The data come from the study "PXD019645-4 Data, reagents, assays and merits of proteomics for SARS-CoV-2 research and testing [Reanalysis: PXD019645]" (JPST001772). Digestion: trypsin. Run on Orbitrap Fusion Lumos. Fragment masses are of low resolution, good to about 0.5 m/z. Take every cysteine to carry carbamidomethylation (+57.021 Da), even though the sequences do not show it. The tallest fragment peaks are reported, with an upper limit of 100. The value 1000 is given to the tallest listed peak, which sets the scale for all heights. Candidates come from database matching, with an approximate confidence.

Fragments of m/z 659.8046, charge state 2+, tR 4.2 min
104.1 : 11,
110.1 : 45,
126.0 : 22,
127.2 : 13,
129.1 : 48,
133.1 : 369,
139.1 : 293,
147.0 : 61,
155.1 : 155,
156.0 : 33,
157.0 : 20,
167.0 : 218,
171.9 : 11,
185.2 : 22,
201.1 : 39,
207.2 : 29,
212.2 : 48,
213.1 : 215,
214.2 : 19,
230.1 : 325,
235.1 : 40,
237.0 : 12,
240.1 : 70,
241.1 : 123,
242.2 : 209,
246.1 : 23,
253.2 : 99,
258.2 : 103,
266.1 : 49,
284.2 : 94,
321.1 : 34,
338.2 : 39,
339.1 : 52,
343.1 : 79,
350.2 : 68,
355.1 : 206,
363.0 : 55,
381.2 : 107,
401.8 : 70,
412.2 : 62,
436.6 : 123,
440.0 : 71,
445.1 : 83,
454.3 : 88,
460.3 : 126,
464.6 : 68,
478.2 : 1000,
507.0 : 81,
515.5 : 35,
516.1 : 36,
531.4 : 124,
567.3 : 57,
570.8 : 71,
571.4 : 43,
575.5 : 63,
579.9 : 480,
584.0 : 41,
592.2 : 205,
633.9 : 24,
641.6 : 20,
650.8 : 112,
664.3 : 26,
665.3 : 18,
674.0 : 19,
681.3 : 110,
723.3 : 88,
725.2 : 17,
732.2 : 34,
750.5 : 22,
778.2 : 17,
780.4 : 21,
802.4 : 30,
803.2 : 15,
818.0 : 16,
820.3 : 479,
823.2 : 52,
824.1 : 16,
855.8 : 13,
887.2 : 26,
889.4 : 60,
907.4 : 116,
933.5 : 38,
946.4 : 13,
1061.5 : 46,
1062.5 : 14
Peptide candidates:
  CPPGSPMNPPHK [0.99]
Calculated mass: 1317.5958 Da | Bond coverage: 11 of 11 | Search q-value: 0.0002 | Stretches of unproven order: none
Ion assignments:
mz,ion
110.1,imm(H)
129.1,y1-H2O
133.1,a1
147.0,y1
230.1,a2
240.1,b2-H2O
258.2,b2
266.1,y2-H2O
284.2,y2
355.1,b3
381.2,y3
412.2,b4
454.3,y8(2+)
478.2,y4
531.4,y10(2+)
579.9,y11(2+)
592.2,y5
650.8,precursor-H2O(2+)
723.3,y6
802.4,y7-H2O
803.2,y7-H2O+i
820.3,y7
889.4,y8-H2O
907.4,y8
946.4,y9-H2O
1061.5,y10
1062.5,y10+i